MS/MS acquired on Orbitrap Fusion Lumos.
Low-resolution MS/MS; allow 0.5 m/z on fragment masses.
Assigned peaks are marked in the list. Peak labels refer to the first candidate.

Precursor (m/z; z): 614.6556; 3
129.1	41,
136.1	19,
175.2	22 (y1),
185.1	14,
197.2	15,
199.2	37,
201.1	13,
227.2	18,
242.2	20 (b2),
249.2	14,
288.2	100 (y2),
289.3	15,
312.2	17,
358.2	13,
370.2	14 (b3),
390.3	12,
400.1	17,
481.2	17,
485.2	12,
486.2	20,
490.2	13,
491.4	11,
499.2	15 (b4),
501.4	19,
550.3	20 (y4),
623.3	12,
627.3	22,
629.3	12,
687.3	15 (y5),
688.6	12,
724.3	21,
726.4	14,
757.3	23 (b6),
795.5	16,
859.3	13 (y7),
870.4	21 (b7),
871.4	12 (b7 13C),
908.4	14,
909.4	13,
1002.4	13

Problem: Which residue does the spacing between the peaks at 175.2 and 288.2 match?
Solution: Gap 113.0: leucine or isoleucine (L/I), residue mass 113.1.

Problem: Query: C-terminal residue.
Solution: Arginine, i.e. R.

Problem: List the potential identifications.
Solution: KLQEEELLATHM[+15.9949]DIR (very high)